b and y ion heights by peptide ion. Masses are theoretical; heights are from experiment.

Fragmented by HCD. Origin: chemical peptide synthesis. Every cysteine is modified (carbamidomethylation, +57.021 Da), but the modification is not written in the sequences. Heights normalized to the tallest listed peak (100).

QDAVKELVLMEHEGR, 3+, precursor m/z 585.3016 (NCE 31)
(758.325,100) (y6)
(627.284,78) (y5)
(498.242,65) (y4)
(871.409,61) (y7)
(670.853,45) (y11^2)
(436.208,33) (y7^2)
(249.625,31) (y4^2)
(379.666,29) (y6^2)
(361.183,29) (y3)
(232.140,24) (y2)
(315.130,19) (b3)
(813.419,16) (y14^2)
(755.906,16) (y13^2)
(244.093,16) (b2)
(970.477,14) (y8)
(606.806,14) (y10^2)
(175.119,14) (y1)
(314.146,12) (y5^2)
(883.488,12) (b8)
(485.742,11) (y8^2)
(784.420,10) (b7)
(414.198,9) (b4)
(720.387,8) (y12^2)
(542.284,7) (y9^2)
(996.572,7) (b9)
(1083.562,7) (y9)
(1212.604,6) (y10)
(498.790,3) (b9^2)
(392.714,2) (b7^2)
(761.882,2) (b13^2)
(790.393,2) (b14^2)

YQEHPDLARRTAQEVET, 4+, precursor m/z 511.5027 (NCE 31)
(565.945,100) (b14^3)
(120.066,94) (y1)
(641.982,76) (b16^3)
(598.968,63) (b15^3)
(292.129,37) (b2)
(848.414,23) (b14^2)
(743.386,15) (y13^2)
(558.231,13) (b4)
(421.172,9) (b3)
(770.310,8) (b6)
(897.948,5) (b15^2)
(584.627,3) (y15^3)
(627.313,3) (y16^3)
(637.347,3) (y11^2)
(811.916,3) (y14^2)
(694.860,3) (y12^2)
(783.892,2) (b13^2)
(541.613,1) (y14^3)
(279.619,1) (b4^2)

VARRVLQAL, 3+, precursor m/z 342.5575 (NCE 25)
(412.267,100) (b7^2)
(447.785,72) (b8^2)
(132.102,19) (y1)
(348.237,15) (b6^2)
(203.139,4) (y2)
(242.161,2) (b4^2)
(291.695,2) (b5^2)
(823.526,1) (b7)
(463.798,1) (y8^2)
(695.468,1) (b6)
(444.282,1) (y4)
(171.113,1) (b2)

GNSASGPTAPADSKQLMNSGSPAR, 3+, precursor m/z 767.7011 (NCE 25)
(779.886,100) (y15^2)
(986.481,68) (y20^2)
(942.965,64) (y19^2)
(914.455,63) (y18^2)
(259.104,25) (b3)
(172.072,20) (b2)
(815.404,17) (y16^2)
(688.337,13) (y7)
(1022.000,13) (y21^2)
(330.141,13) (b4)
(417.173,11) (b5)
(638.327,11) (y12^2)
(819.378,11) (y8)
(474.194,9) (b6)
(1065.516,8) (y22^2)
(743.332,7) (b9)
(574.294,7) (y6)
(343.209,6) (y3)
(487.262,6) (y5)
(932.462,5) (y9)
(865.928,5) (y17^2)
(1060.520,5) (y10)
(1558.764,4) (y15)
(695.841,3) (y13^2)
(731.359,3) (y14^2)
(1275.647,3) (y12)
(430.241,3) (y4)
(175.119,2) (y1)
(807.383,2) (b17^2)
(594.811,2) (y11^2)
(672.295,1) (b8)
(530.764,1) (y10^2)
(741.863,1) (b16^2)
(410.193,1) (y8^2)
(685.321,1) (b15^2)
(1026.449,1) (b12)
(1390.674,1) (y13)
(1188.615,1) (y11)
(466.735,1) (y9^2)
(864.404,1) (b18^2)
(1461.711,1) (y14)
(344.672,1) (y7^2)
(1241.576,1) (b14)
(246.156,1) (y2)

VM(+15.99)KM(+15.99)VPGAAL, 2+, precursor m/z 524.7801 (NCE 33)
(203.139,100) (y2)
(428.250,95) (y5)
(132.102,85) (y1)
(621.310,43) (b5)
(375.206,41) (b3)
(846.421,41) (b8)
(247.111,38) (b2)
(522.241,33) (b4)
(423.714,33) (b8^2)
(802.449,27) (y8)
(917.458,18) (b9)
(459.233,12) (b9^2)
(527.319,7) (y6)
(949.485,7) (y9)
(388.196,6) (b7^2)
(274.176,5) (y3)
(331.198,4) (y4)
(311.159,2) (b5^2)
(674.354,2) (y7)
(359.685,2) (b6^2)

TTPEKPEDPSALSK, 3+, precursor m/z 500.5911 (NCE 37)
(602.351,100) (y6)
(943.473,77) (y9)
(147.113,61) (y1)
(234.145,50) (y2)
(203.103,45) (b2)
(536.288,28) (y10^2)
(301.679,23) (y6^2)
(717.378,21) (y7)
(347.229,18) (y3)
(418.266,17) (y4)
(472.240,14) (y9^2)
(505.298,12) (y5)
(1071.568,10) (y10)

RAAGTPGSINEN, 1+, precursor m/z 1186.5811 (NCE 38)
(1054.528,100) (b11)
(730.337,69) (y7)
(457.252,62) (b5)
(925.485,45) (b10)
(356.204,38) (b4)
(811.442,31) (b9)
(299.183,29) (b3)
(228.146,24) (b2)
(611.326,23) (b7)
(698.358,23) (b8)
(376.146,17) (y3)
(262.103,11) (y2)

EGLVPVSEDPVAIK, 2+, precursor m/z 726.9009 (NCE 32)
(1054.578,100) (y10)
(300.155,65) (b3)
(527.355,37) (y5)
(187.071,29) (b2)
(527.793,27) (y10^2)
(858.457,23) (y8)
(957.525,7) (y9)
(399.224,6) (b4)
(642.382,4) (y6)
(147.113,4) (y1)
(331.234,4) (y3)
(577.327,4) (y11^2)
(1153.646,3) (y11)
(771.425,3) (y7)
(260.197,3) (y2)
(496.277,2) (b5)
(811.420,1) (b8)
(430.302,1) (y4)

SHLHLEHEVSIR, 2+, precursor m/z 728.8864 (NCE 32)
(225.098,100) (b2)
(1119.591,84) (y9)
(338.182,70) (b3)
(982.532,65) (y8)
(869.448,52) (y7)
(560.299,44) (y9^2)
(740.405,39) (y6)
(616.841,38) (y10^2)
(1232.675,26) (y10)
(475.241,21) (b4)
(474.303,17) (y4)
(175.119,15) (y1)
(588.325,12) (b5)
(603.346,11) (y5)
(685.370,11) (y11^2)
(717.368,11) (b6)
(375.235,10) (y3)
(491.769,4) (y8^2)
(854.427,3) (b7)
(1082.538,3) (b9)
(492.238,3) (b8^2)
(288.203,3) (y2)
(585.289,2) (b10^2)
(541.773,2) (b9^2)
(370.706,1) (y6^2)
(1169.570,1) (b10)
(1282.654,1) (b11)
(427.717,1) (b7^2)
(641.831,1) (b11^2)